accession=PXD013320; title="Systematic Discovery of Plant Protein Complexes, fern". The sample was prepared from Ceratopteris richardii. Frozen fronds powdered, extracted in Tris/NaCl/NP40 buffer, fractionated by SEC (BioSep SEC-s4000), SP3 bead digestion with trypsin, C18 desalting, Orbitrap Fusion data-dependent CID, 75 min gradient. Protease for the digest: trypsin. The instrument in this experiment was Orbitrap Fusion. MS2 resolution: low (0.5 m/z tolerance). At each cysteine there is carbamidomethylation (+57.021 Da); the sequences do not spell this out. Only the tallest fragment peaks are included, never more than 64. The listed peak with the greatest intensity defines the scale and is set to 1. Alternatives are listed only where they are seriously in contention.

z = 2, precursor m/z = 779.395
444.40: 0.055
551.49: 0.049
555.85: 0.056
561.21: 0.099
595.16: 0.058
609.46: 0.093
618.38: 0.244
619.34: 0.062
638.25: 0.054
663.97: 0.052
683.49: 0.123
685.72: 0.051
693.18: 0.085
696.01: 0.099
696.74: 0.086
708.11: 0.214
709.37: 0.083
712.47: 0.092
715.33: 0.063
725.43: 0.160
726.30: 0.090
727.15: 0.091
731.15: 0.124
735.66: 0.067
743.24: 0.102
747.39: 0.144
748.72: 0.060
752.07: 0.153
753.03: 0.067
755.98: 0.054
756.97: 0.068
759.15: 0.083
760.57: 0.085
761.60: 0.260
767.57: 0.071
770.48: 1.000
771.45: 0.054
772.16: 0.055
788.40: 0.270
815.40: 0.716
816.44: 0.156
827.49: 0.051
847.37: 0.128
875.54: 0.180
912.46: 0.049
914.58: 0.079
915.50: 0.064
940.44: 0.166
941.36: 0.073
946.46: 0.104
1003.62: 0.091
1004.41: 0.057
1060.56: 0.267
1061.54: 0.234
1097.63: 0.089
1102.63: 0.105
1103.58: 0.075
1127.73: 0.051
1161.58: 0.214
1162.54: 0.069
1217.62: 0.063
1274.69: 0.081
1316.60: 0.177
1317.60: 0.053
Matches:
1. QIVDSTVPVEDMPK	confident
Modifications: none; Explained intensity: 35%; Bond coverage: 5 of 13; Organism: Ceratopteris richardii
Ions assigned: 609.46 y11++, 725.43 b7-H2O, 726.30 b7-H2O iso1, 743.24 b7, 770.48 p-H2O++, 815.40 y7, 816.44 y7 iso1, 914.58 y8, 1102.63 y10, 1103.58 y10 iso1, 1217.62 y11, 1316.60 y12, 1317.60 y12 iso1